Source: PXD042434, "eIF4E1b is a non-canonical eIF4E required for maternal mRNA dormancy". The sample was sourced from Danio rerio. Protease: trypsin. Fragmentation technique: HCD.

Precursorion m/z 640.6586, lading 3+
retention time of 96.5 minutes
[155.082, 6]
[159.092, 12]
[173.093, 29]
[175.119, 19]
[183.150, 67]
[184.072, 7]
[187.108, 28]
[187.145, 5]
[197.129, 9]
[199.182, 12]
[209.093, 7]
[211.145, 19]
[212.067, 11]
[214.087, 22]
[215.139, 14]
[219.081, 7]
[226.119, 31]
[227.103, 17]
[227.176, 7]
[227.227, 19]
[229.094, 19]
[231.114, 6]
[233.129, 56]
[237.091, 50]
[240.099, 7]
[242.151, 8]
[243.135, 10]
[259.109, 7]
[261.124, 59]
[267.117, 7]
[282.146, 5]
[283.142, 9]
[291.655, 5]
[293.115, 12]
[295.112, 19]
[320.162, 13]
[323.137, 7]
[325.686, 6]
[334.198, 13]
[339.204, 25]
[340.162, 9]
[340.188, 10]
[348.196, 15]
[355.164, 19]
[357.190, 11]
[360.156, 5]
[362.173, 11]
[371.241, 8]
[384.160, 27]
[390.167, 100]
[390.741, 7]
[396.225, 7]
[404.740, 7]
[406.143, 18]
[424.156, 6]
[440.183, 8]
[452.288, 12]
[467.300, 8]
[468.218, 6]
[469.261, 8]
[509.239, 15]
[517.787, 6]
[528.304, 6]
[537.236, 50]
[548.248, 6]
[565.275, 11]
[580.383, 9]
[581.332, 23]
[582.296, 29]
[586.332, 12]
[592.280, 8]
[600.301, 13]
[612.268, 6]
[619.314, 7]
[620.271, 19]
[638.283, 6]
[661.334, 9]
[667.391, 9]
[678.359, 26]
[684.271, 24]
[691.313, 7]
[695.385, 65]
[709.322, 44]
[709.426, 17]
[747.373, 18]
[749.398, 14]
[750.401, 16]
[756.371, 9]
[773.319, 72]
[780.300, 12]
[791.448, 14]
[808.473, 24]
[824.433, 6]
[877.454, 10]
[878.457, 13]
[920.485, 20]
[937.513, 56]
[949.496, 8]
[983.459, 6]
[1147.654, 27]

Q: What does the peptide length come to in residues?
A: The peptide is 16 residues long.

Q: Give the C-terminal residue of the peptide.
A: That is alanine (A).

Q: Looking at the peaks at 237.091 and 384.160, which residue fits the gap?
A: The step is 147.069; phenylalanine (F) has residue mass 147.068 and matches it.

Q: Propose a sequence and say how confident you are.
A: NNKPQLLEPIPYEFM(+15.99)A (0.99)

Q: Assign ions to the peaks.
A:
390.167,internal PYE
773.319,y6
695.385,b6
937.513,b8
237.091,y2
537.236,internal PYEF
709.322,y6-CH4SO
173.093,y2-CH4SO
582.296,b5
1147.654,b10
384.160,y3
678.359,b6-NH3
339.204,internal PQL
684.271,internal PYEFM(+15.99)
808.473,b7
581.332,internal PQLLE
920.485,b8-NH3
229.094,b2
406.143,internal EFM(+15.99)-H2O
747.373,internal PIPYEF
348.196,b6++
791.448,b7-NH3
320.162,y3-CH4SO
600.301,internal PIPYE
452.288,internal PQLL
357.190,b3
212.067,b2-NH3
565.275,b5-NH3
340.188,internal LEP
667.391,a6
340.162,b3-NH3
283.142,b5-NH3++
440.183,internal YEF
467.300,internal KPQL
469.261,b8++
404.740,b7++
396.225,b7-NH3++
219.081,y2-H2O
424.156,internal EFM(+15.99)
983.459,y8
612.268,y5-CH4SO
517.787,b9++
291.655,b5++

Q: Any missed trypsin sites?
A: Missed cleavages: none.

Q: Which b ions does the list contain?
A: b2, b3, b5, b6, b7, b8, b9 and b10.